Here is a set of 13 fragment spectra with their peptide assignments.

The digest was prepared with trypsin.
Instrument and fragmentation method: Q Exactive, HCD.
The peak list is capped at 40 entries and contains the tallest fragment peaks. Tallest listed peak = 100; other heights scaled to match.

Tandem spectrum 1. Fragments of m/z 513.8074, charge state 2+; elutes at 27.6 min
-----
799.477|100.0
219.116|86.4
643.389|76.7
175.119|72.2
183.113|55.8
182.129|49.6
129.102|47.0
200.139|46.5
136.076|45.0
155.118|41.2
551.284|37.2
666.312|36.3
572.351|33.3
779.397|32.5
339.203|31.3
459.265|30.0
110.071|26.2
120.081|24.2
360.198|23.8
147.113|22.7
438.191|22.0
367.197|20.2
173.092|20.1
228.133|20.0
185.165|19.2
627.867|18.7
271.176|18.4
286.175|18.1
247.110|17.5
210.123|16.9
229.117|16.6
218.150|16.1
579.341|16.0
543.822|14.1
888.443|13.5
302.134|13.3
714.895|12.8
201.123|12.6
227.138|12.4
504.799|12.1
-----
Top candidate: QVGVALVANR
Reliability: 99%
Mods: none
Mass error: +2.0 ppm
Order not fixed by the main ion series: Q1-V2, G3-V4, A8-N9
Peak identities:
-----
799.477|100.0 [y8]
219.116|86.4 [?]
643.389|76.7 [y6]
175.119|72.2 [y1]
183.113|55.8 [?]
182.129|49.6 [?]
129.102|47.0 [?]
200.139|46.5 [a2]
136.076|45.0 [?]
155.118|41.2 [?]
551.284|37.2 [?]
666.312|36.3 [?]
572.351|33.3 [y5]
779.397|32.5 [?]
339.203|31.3 [?]
459.265|30.0 [y4]
110.071|26.2 [?]
120.081|24.2 [?]
360.198|23.8 [y3]
147.113|22.7 [?]
438.191|22.0 [?]
367.197|20.2 [b4-NH3]
173.092|20.1 [?]
228.133|20.0 [b2]
185.165|19.2 [?]
627.867|18.7 [?]
271.176|18.4 [?]
286.175|18.1 [?]
247.110|17.5 [?]
210.123|16.9 [b2-H2O]
229.117|16.6 [?]
218.150|16.1 [?]
579.341|16.0 [?]
543.822|14.1 [?]
888.443|13.5 [?]
302.134|13.3 [?]
714.895|12.8 [?]
201.123|12.6 [?]
227.138|12.4 [?]
504.799|12.1 [p-H2O++]
-----

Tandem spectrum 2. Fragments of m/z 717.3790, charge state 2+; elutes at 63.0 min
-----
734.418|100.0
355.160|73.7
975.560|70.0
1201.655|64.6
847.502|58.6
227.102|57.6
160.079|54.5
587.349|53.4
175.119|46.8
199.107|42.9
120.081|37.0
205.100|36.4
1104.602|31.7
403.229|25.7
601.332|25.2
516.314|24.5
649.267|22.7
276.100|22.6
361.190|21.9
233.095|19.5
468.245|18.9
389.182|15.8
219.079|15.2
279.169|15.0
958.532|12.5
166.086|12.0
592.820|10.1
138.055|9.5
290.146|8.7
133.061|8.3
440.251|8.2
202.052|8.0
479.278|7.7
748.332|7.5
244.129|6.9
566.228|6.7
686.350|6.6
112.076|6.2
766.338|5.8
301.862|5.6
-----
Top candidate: MTPEQLFAILDR
Reliability: 99%
Mods: none
Mass error: +3.5 ppm
Order not fixed by the main ion series: M1-T2
Peak identities:
-----
734.418|100.0 [y6]
355.160|73.7 [internal PEQ]
975.560|70.0 [y8]
1201.655|64.6 [y10]
847.502|58.6 [y7]
227.102|57.6 [internal PE]
160.079|54.5 [?]
587.349|53.4 [y5]
175.119|46.8 [y1]
199.107|42.9 [internal TP]
120.081|37.0 [Imm-F]
205.100|36.4 [a2]
1104.602|31.7 [y9]
403.229|25.7 [y3]
601.332|25.2 [y10++]
516.314|24.5 [y4]
649.267|22.7 [?]
276.100|22.6 [?]
361.190|21.9 [?]
233.095|19.5 [b2]
468.245|18.9 [internal PEQL]
389.182|15.8 [?]
219.079|15.2 [?]
279.169|15.0 [?]
958.532|12.5 [y8-NH3]
166.086|12.0 [?]
592.820|10.1 [y10-NH3++]
138.055|9.5 [?]
290.146|8.7 [y2]
133.061|8.3 [?]
440.251|8.2 [?]
202.052|8.0 [?]
479.278|7.7 [y8-H2O++]
748.332|7.5 [?]
244.129|6.9 [?]
566.228|6.7 [?]
686.350|6.6 [internal PEQLFA]
112.076|6.2 [?]
766.338|5.8 [?]
301.862|5.6 [?]
-----

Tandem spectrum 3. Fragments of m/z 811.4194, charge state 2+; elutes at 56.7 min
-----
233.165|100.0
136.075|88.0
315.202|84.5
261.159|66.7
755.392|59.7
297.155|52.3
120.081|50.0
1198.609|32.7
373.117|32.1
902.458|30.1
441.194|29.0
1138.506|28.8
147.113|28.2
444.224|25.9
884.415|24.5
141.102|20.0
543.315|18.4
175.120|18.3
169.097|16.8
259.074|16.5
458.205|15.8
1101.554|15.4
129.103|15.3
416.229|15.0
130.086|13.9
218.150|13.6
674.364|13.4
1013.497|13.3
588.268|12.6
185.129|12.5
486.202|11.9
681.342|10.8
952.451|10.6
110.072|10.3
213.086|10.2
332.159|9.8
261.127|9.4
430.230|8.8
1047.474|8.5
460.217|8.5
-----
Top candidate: FIYPAQFPDLDPAK
Reliability: 99%
Mods: none
Mass error: +3.4 ppm
Order not fixed by the main ion series: F1-I2, A5-Q6, P8-D9
Peak identities:
-----
233.165|100.0 [a2]
136.075|88.0 [Imm-Y]
315.202|84.5 [y3]
261.159|66.7 [b2]
755.392|59.7 [y7]
297.155|52.3 [internal PAQ]
120.081|50.0 [Imm-F]
1198.609|32.7 [y11]
373.117|32.1 [?]
902.458|30.1 [y8]
441.194|29.0 [internal PDLD]
1138.506|28.8 [?]
147.113|28.2 [y1]
444.224|25.9 [internal PAQF]
884.415|24.5 [?]
141.102|20.0 [internal PA-CO]
543.315|18.4 [y5]
175.120|18.3 [?]
169.097|16.8 [internal PA]
259.074|16.5 [?]
458.205|15.8 [?]
1101.554|15.4 [y10]
129.103|15.3 [y1-H2O]
416.229|15.0 [?]
130.086|13.9 [y1-NH3]
218.150|13.6 [y2]
674.364|13.4 [?]
1013.497|13.3 [y9-NH3]
588.268|12.6 [?]
185.129|12.5 [?]
486.202|11.9 [?]
681.342|10.8 [y12++]
952.451|10.6 [?]
110.072|10.3 [?]
213.086|10.2 [internal PD]
332.159|9.8 [internal YPA]
261.127|9.4 [?]
430.230|8.8 [y4]
1047.474|8.5 [?]
460.217|8.5 [internal YPAQ]
-----

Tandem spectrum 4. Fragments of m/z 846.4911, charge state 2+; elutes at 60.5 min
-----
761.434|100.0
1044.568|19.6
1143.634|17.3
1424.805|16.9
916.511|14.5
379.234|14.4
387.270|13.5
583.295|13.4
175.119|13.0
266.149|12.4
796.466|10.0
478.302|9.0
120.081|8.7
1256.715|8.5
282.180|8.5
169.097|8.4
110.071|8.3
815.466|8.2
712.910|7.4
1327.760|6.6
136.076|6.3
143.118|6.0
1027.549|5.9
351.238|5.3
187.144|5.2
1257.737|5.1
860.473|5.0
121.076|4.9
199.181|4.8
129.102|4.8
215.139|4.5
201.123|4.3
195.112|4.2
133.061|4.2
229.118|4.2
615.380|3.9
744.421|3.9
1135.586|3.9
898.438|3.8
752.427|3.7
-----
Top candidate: GLPPALVQTAELDVLR
Reliability: 99%
Mods: none
Mass error: +3.5 ppm
Order not fixed by the main ion series: G1-L2, L12-D13, V14-L15
Peak identities:
-----
761.434|100.0 [y14++]
1044.568|19.6 [y9]
1143.634|17.3 [y10]
1424.805|16.9 [y13]
916.511|14.5 [y8]
379.234|14.4 [internal LPPA]
387.270|13.5 [y3]
583.295|13.4 [?]
175.119|13.0 [y1]
266.149|12.4 [internal PPA]
796.466|10.0 [?]
478.302|9.0 [internal PPALV]
120.081|8.7 [?]
1256.715|8.5 [y11]
282.180|8.5 [internal PAL]
169.097|8.4 [internal PA]
110.071|8.3 [?]
815.466|8.2 [y7]
712.910|7.4 [y13++]
1327.760|6.6 [y12]
136.076|6.3 [?]
143.118|6.0 [a2]
1027.549|5.9 [y9-NH3]
351.238|5.3 [?]
187.144|5.2 [?]
1257.737|5.1 [?]
860.473|5.0 [?]
121.076|4.9 [?]
199.181|4.8 [?]
129.102|4.8 [?]
215.139|4.5 [?]
201.123|4.3 [internal LD-CO]
195.112|4.2 [internal PP]
133.061|4.2 [?]
229.118|4.2 [internal LD]
615.380|3.9 [y5]
744.421|3.9 [y6]
1135.586|3.9 [?]
898.438|3.8 [?]
752.427|3.7 [y14-H2O++]
-----

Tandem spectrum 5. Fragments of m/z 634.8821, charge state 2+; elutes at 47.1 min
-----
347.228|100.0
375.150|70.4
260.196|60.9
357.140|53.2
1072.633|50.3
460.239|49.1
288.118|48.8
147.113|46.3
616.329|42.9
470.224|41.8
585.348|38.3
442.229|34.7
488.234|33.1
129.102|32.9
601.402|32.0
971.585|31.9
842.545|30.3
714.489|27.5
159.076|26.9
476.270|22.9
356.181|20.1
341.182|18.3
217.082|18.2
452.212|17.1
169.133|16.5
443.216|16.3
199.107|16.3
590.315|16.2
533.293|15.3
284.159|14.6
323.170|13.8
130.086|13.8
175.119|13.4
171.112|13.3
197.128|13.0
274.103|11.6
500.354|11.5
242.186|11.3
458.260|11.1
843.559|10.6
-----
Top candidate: VPTEQLTLLVR
Reliability: 99%
Mods: none
Mass error: -0.3 ppm
Order not fixed by the main ion series: L8-V10
Peak identities:
-----
347.228|100.0 [?]
375.150|70.4 [?]
260.196|60.9 [?]
357.140|53.2 [?]
1072.633|50.3 [y9]
460.239|49.1 [?]
288.118|48.8 [?]
147.113|46.3 [?]
616.329|42.9 [?]
470.224|41.8 [?]
585.348|38.3 [y10++]
442.229|34.7 [?]
488.234|33.1 [?]
129.102|32.9 [?]
601.402|32.0 [y5]
971.585|31.9 [y8]
842.545|30.3 [y7]
714.489|27.5 [y6]
159.076|26.9 [?]
476.270|22.9 [?]
356.181|20.1 [?]
341.182|18.3 [?]
217.082|18.2 [?]
452.212|17.1 [?]
169.133|16.5 [a2]
443.216|16.3 [?]
199.107|16.3 [?]
590.315|16.2 [?]
533.293|15.3 [?]
284.159|14.6 [?]
323.170|13.8 [?]
130.086|13.8 [?]
175.119|13.4 [y1]
171.112|13.3 [?]
197.128|13.0 [b2]
274.103|11.6 [?]
500.354|11.5 [y4]
242.186|11.3 [?]
458.260|11.1 [?]
843.559|10.6 [?]
-----

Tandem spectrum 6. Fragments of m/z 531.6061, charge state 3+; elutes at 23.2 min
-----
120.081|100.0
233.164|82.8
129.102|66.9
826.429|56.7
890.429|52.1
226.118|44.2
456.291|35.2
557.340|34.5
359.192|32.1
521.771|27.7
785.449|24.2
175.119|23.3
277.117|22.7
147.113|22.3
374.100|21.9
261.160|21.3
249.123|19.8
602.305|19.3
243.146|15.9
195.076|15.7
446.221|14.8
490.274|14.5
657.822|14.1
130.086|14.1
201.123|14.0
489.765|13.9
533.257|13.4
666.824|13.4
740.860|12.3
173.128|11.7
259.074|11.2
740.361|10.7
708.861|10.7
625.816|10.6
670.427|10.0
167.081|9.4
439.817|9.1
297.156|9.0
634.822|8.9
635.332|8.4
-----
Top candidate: IFEANKPM[Oxidation]LSSPDK
Reliability: 99%
Mods: oxidation on M8
Mass error: +3.1 ppm
Order not fixed by the main ion series: A4-K6, P7-L9, P12-D13
Peak identities:
-----
120.081|100.0 [Imm-F]
233.164|82.8 [a2]
129.102|66.9 [y1-H2O]
826.429|56.7 [y8-CH4SO]
890.429|52.1 [y8]
226.118|44.2 [?]
456.291|35.2 [?]
557.340|34.5 [?]
359.192|32.1 [y3]
521.771|27.7 [b9-H2O++]
785.449|24.2 [?]
175.119|23.3 [?]
277.117|22.7 [internal FE]
147.113|22.3 [y1]
374.100|21.9 [?]
261.160|21.3 [b2]
249.123|19.8 [internal FE-CO]
602.305|19.3 [y11++]
243.146|15.9 [b2-H2O]
195.076|15.7 [?]
446.221|14.8 [y4]
490.274|14.5 [?]
657.822|14.1 [b12-NH3++]
130.086|14.1 [y1-NH3]
201.123|14.0 [internal LS]
489.765|13.9 [?]
533.257|13.4 [y5]
666.824|13.4 [y12++]
740.860|12.3 [y13++ isotope]
173.128|11.7 [internal LS-CO]
259.074|11.2 [?]
740.361|10.7 [y13++]
708.861|10.7 [?]
625.816|10.6 [?]
670.427|10.0 [?]
167.081|9.4 [?]
439.817|9.1 [?]
297.156|9.0 [?]
634.822|8.9 [?]
635.332|8.4 [?]
-----

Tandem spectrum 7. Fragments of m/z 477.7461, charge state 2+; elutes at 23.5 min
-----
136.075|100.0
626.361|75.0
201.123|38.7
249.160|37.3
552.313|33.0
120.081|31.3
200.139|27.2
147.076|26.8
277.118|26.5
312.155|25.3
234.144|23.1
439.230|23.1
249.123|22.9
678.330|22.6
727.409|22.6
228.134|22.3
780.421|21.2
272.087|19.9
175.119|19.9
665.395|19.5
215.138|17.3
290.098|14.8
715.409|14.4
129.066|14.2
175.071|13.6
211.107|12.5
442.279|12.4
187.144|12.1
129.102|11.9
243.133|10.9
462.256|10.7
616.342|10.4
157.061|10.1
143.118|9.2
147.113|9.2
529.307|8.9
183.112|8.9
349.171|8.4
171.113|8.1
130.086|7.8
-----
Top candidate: SSDLLYTR
Reliability: 90%
Mods: none
Mass error: -4.4 ppm
Order not fixed by the main ion series: Y6-T7
Peak identities:
-----
136.075|100.0 [Imm-Y]
626.361|75.0 [?]
201.123|38.7 [?]
249.160|37.3 [?]
552.313|33.0 [y4]
120.081|31.3 [?]
200.139|27.2 [?]
147.076|26.8 [a2]
277.118|26.5 [?]
312.155|25.3 [?]
234.144|23.1 [?]
439.230|23.1 [y3]
249.123|22.9 [?]
678.330|22.6 [?]
727.409|22.6 [?]
228.134|22.3 [?]
780.421|21.2 [y6]
272.087|19.9 [b3-H2O]
175.119|19.9 [y1]
665.395|19.5 [y5]
215.138|17.3 [?]
290.098|14.8 [b3]
715.409|14.4 [?]
129.066|14.2 [?]
175.071|13.6 [b2]
211.107|12.5 [?]
442.279|12.4 [?]
187.144|12.1 [?]
129.102|11.9 [?]
243.133|10.9 [?]
462.256|10.7 [?]
616.342|10.4 [?]
157.061|10.1 [b2-H2O]
143.118|9.2 [?]
147.113|9.2 [?]
529.307|8.9 [?]
183.112|8.9 [?]
349.171|8.4 [?]
171.113|8.1 [?]
130.086|7.8 [?]
-----

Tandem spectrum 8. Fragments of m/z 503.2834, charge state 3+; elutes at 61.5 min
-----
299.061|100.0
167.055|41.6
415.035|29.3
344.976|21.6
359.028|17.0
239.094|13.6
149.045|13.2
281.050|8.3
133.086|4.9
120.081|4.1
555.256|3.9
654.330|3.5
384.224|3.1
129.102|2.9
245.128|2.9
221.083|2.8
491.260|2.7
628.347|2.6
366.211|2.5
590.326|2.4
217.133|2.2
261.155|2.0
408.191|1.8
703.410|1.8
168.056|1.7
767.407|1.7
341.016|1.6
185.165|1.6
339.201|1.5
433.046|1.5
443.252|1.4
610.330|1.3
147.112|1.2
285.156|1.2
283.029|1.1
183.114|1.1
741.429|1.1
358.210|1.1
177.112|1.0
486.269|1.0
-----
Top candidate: QVGVPFIIVFM[Oxidation]NK
Reliability: 90%
Mods: oxidation on M11
Mass error: +1.0 ppm
Order not fixed by the main ion series: Q1-G3, P5-F6
Peak identities:
-----
299.061|100.0 [?]
167.055|41.6 [?]
415.035|29.3 [?]
344.976|21.6 [?]
359.028|17.0 [?]
239.094|13.6 [?]
149.045|13.2 [?]
281.050|8.3 [?]
133.086|4.9 [?]
120.081|4.1 [Imm-F]
555.256|3.9 [y4]
654.330|3.5 [y5]
384.224|3.1 [b4]
129.102|2.9 [y1-H2O]
245.128|2.9 [?]
221.083|2.8 [?]
491.260|2.7 [y4-CH4SO]
628.347|2.6 [b6]
366.211|2.5 [b4-H2O]
590.326|2.4 [y5-CH4SO]
217.133|2.2 [?]
261.155|2.0 [y2]
408.191|1.8 [y3]
703.410|1.8 [y6-CH4SO]
168.056|1.7 [?]
767.407|1.7 [y6]
341.016|1.6 [?]
185.165|1.6 [?]
339.201|1.5 [?]
433.046|1.5 [?]
443.252|1.4 [?]
610.330|1.3 [b6-H2O]
147.112|1.2 [y1]
285.156|1.2 [b3]
283.029|1.1 [?]
183.114|1.1 [?]
741.429|1.1 [b7]
358.210|1.1 [?]
177.112|1.0 [?]
486.269|1.0 [?]
-----

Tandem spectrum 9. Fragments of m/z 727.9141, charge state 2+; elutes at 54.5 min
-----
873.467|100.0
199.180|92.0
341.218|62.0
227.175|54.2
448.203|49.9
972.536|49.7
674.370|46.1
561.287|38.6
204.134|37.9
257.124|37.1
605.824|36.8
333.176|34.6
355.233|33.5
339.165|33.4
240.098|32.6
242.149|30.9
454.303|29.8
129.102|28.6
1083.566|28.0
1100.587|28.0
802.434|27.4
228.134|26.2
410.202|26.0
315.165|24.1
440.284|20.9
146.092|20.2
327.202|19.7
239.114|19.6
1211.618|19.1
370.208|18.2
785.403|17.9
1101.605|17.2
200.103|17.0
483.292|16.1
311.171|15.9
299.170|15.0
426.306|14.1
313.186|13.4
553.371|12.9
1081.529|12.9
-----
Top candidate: ILQQVAQLLDEGK
Reliability: 99%
Mods: none
Mass error: -0.3 ppm
Order not fixed by the main ion series: G12-K13
Peak identities:
-----
873.467|100.0 [y8]
199.180|92.0 [a2]
341.218|62.0 [?]
227.175|54.2 [b2]
448.203|49.9 [y4]
972.536|49.7 [y9]
674.370|46.1 [y6]
561.287|38.6 [y5]
204.134|37.9 [y2]
257.124|37.1 [internal QQ]
605.824|36.8 [y11-H2O++]
333.176|34.6 [y3]
355.233|33.5 [b3]
339.165|33.4 [?]
240.098|32.6 [?]
242.149|30.9 [internal LQ]
454.303|29.8 [?]
129.102|28.6 [y1-H2O]
1083.566|28.0 [y10-NH3]
1100.587|28.0 [y10]
802.434|27.4 [y7]
228.134|26.2 [internal QV]
410.202|26.0 [?]
315.165|24.1 [y3-H2O]
440.284|20.9 [?]
146.092|20.2 [?]
327.202|19.7 [?]
239.114|19.6 [?]
1211.618|19.1 [y11-NH3]
370.208|18.2 [internal LQQ]
785.403|17.9 [y7-NH3]
1101.605|17.2 [?]
200.103|17.0 [internal AQ]
483.292|16.1 [b4]
311.171|15.9 [?]
299.170|15.0 [internal QVA]
426.306|14.1 [?]
313.186|13.4 [internal AQL]
553.371|12.9 [?]
1081.529|12.9 [?]
-----

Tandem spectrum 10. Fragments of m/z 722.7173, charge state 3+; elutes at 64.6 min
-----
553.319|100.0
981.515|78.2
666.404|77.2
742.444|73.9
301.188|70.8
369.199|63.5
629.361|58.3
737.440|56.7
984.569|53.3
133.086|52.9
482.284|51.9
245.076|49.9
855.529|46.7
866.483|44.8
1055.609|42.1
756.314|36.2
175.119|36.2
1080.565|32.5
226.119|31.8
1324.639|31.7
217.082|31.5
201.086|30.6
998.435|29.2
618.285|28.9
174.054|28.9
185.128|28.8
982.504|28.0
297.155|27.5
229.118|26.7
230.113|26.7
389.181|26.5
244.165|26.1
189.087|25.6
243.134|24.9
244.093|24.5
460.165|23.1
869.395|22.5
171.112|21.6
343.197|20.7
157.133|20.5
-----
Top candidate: SEQDPQALELAELLNTLGPK
Reliability: 99%
Mods: none
Mass error: +3.9 ppm
Order not fixed by the main ion series: S1-E2, Q3-D4, P5-A7, N15-L17, P19-K20
Peak identities:
-----
553.319|100.0 [?]
981.515|78.2 [?]
666.404|77.2 [?]
742.444|73.9 [y7]
301.188|70.8 [y3]
369.199|63.5 [?]
629.361|58.3 [y6]
737.440|56.7 [?]
984.569|53.3 [y9]
133.086|52.9 [?]
482.284|51.9 [?]
245.076|49.9 [?]
855.529|46.7 [y8]
866.483|44.8 [?]
1055.609|42.1 [y10]
756.314|36.2 [b7]
175.119|36.2 [?]
1080.565|32.5 [?]
226.119|31.8 [?]
1324.639|31.7 [?]
217.082|31.5 [b2]
201.086|30.6 [?]
998.435|29.2 [b9]
618.285|28.9 [?]
174.054|28.9 [?]
185.128|28.8 [?]
982.504|28.0 [?]
297.155|27.5 [internal PQA]
229.118|26.7 [?]
230.113|26.7 [?]
389.181|26.5 [?]
244.165|26.1 [y2]
189.087|25.6 [a2]
243.134|24.9 [?]
244.093|24.5 [?]
460.165|23.1 [b4]
869.395|22.5 [b8]
171.112|21.6 [?]
343.197|20.7 [?]
157.133|20.5 [?]
-----

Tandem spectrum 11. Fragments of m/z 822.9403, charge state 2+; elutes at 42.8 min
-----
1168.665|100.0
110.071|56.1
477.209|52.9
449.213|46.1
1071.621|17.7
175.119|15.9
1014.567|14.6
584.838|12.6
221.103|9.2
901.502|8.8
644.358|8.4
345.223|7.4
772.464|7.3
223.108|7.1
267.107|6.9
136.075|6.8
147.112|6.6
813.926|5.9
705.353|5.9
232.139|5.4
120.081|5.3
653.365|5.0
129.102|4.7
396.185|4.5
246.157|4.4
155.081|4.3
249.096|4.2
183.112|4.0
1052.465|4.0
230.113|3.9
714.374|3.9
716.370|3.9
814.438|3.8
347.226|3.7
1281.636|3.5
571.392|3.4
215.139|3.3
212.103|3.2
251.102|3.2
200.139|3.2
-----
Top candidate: [Gln->pyro-Glu]-QVEHPGLENSLIVAR
Reliability: 99%
Mods: cyclisation to pyroglutamate on the N-terminus
Mass error: +1.8 ppm
Order not fixed by the main ion series: Q1-E3, G6-L7, N9-S10
Peak identities:
-----
1168.665|100.0 [y11]
110.071|56.1 [Imm-H]
477.209|52.9 [b4]
449.213|46.1 [a4]
1071.621|17.7 [y10]
175.119|15.9 [y1]
1014.567|14.6 [?]
584.838|12.6 [y11++]
221.103|9.2 [?]
901.502|8.8 [y8]
644.358|8.4 [y12-H2O++]
345.223|7.4 [y3]
772.464|7.3 [y7]
223.108|7.1 [?]
267.107|6.9 [internal EH]
136.075|6.8 [?]
147.112|6.6 [?]
813.926|5.9 [p-H2O++]
705.353|5.9 [?]
232.139|5.4 [?]
120.081|5.3 [?]
653.365|5.0 [y12++]
129.102|4.7 [?]
396.185|4.5 [?]
246.157|4.4 [y2]
155.081|4.3 [internal PG]
249.096|4.2 [internal EH-H2O]
183.112|4.0 [a2]
1052.465|4.0 [?]
230.113|3.9 [?]
714.374|3.9 [?]
716.370|3.9 [?]
814.438|3.8 [?]
347.226|3.7 [?]
1281.636|3.5 [?]
571.392|3.4 [y5]
215.139|3.3 [?]
212.103|3.2 [?]
251.102|3.2 [?]
200.139|3.2 [?]
-----

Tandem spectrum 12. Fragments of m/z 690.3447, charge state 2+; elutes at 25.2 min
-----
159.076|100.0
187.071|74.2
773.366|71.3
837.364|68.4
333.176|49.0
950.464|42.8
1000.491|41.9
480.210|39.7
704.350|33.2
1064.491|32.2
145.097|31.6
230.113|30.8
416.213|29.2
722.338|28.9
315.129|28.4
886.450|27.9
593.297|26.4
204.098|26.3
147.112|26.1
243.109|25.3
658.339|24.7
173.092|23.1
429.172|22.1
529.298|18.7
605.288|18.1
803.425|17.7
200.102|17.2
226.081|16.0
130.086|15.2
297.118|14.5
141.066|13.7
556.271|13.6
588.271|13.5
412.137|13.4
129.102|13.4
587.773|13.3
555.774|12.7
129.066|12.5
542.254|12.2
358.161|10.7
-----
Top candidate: AAGTEFVVNDTQK
Reliability: 90%
Mods: none
Mass error: +1.4 ppm
Order not fixed by the main ion series: A1-G3, T4-F6, N9-Q12
Peak identities:
-----
159.076|100.0 [?]
187.071|74.2 [?]
773.366|71.3 [?]
837.364|68.4 [?]
333.176|49.0 [?]
950.464|42.8 [?]
1000.491|41.9 [?]
480.210|39.7 [?]
704.350|33.2 [y6]
1064.491|32.2 [?]
145.097|31.6 [?]
230.113|30.8 [?]
416.213|29.2 [?]
722.338|28.9 [?]
315.129|28.4 [?]
886.450|27.9 [?]
593.297|26.4 [?]
204.098|26.3 [?]
147.112|26.1 [y1]
243.109|25.3 [?]
658.339|24.7 [?]
173.092|23.1 [?]
429.172|22.1 [?]
529.298|18.7 [?]
605.288|18.1 [y5]
803.425|17.7 [y7]
200.102|17.2 [b3]
226.081|16.0 [?]
130.086|15.2 [y1-NH3]
297.118|14.5 [?]
141.066|13.7 [?]
556.271|13.6 [?]
588.271|13.5 [?]
412.137|13.4 [?]
129.102|13.4 [y1-H2O]
587.773|13.3 [?]
555.774|12.7 [?]
129.066|12.5 [?]
542.254|12.2 [?]
358.161|10.7 [?]
-----

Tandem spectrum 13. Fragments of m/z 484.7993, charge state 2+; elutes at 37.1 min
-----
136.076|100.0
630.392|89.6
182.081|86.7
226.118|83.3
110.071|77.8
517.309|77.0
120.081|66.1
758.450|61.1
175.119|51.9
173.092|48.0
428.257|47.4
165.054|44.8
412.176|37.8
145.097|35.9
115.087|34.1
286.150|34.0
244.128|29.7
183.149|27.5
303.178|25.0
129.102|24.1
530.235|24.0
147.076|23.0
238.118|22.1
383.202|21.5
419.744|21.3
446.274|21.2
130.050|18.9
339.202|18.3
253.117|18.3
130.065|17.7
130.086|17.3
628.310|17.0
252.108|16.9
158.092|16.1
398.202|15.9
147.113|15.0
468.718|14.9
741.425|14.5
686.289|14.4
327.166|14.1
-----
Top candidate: LPQIAALSR
Reliability: 99%
Mods: none
Mass error: +2.7 ppm
Order not fixed by the main ion series: A6-S8
Peak identities:
-----
136.076|100.0 [?]
630.392|89.6 [y6]
182.081|86.7 [?]
226.118|83.3 [?]
110.071|77.8 [?]
517.309|77.0 [y5]
120.081|66.1 [?]
758.450|61.1 [y7]
175.119|51.9 [y1]
173.092|48.0 [?]
428.257|47.4 [y8++]
165.054|44.8 [?]
412.176|37.8 [?]
145.097|35.9 [?]
115.087|34.1 [?]
286.150|34.0 [?]
244.128|29.7 [?]
183.149|27.5 [a2]
303.178|25.0 [?]
129.102|24.1 [?]
530.235|24.0 [?]
147.076|23.0 [?]
238.118|22.1 [?]
383.202|21.5 [?]
419.744|21.3 [y8-NH3++]
446.274|21.2 [y4]
130.050|18.9 [?]
339.202|18.3 [b3]
253.117|18.3 [?]
130.065|17.7 [?]
130.086|17.3 [?]
628.310|17.0 [?]
252.108|16.9 [?]
158.092|16.1 [y1-NH3]
398.202|15.9 [?]
147.113|15.0 [?]
468.718|14.9 [?]
741.425|14.5 [y7-NH3]
686.289|14.4 [?]
327.166|14.1 [?]
-----